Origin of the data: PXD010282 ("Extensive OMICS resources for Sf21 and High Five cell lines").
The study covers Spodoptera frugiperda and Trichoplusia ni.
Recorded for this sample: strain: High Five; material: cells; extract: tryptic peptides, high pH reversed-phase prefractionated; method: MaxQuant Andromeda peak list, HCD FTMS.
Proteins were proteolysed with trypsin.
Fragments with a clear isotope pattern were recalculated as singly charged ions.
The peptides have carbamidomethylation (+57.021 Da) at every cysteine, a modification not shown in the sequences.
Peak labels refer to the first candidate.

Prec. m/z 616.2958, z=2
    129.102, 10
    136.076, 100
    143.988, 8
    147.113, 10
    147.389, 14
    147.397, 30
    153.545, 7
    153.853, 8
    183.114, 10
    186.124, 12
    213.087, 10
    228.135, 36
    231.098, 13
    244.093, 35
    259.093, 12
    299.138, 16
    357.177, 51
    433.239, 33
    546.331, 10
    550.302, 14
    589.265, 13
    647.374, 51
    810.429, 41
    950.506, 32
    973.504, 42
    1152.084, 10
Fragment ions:
  147.113 y1
  433.239 y4
  546.331 y5
  647.374 y6
  810.429 y7
  973.504 y8
  259.093 b2
  129.102 y1-H2O
  231.098 a2
  136.076 immonium Y
Top hit: EEYYTLTGQK
Est. probability: 99%
Could also be: none
Formula: C55H82N12O20; Error: +0.2 ppm; Intensity explained: 51%; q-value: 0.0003; Protein match: Uncharacterized protein LOC113496072 (LOC113496072, A0A7E5VRQ4); Protein's organism: Trichoplusia ni; Neutral mass: 1230.577 Da